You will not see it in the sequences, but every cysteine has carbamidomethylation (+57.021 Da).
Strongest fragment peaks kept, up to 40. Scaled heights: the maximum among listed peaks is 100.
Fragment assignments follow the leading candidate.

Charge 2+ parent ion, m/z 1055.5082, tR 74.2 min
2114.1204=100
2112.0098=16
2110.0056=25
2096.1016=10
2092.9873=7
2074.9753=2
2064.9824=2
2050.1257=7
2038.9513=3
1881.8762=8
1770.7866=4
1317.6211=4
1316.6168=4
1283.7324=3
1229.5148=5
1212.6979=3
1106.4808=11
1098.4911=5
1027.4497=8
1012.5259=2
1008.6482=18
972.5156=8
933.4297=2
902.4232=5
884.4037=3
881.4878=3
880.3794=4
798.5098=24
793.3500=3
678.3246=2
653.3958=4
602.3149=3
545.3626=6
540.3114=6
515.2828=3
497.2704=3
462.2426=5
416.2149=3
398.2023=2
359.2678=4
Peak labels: 462.2426 -> y3 +WTR; 678.3246 -> y5 +SE; 793.3500 -> y6 +D; 880.3794 -> y7 +S; 1027.4497 -> y8 +F; 1098.4911 -> y9 +A; 1229.5148 -> y10 +M; 540.3114 -> b5; 653.3958 -> b6 +L; 881.4878 -> b8 +NN; 1012.5259 -> b9 +M; 933.4297 -> y16-NH3^2; 2110.0056 -> prec
Suggested sequence: VQLQALNNMAFSDSEWTR, 0.90
PTMs: none | Calculated monoisotopic mass: 2108.9949 Da | Source protein: Type I restriction enzyme endonuclease subunit (Fjoh_4396, A5FBL4) | Protein positions: 71-88 | Protein's organism: Flavobacterium johnsoniae | Measured neutral mass: 2109.002 Da

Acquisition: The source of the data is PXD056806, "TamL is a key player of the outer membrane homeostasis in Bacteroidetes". Taxon: Flavobacterium johnsoniae. Outer membrane or OMV proteins digested by FASP with trypsin; nanoLC (C18 Aurora 25 cm, 60 min gradient) on timsTOF Pro with DDA-PASEF. The sample: medium: CYE medium. The proteins had been digested by trypsin. Instrument used: timsTOF Pro.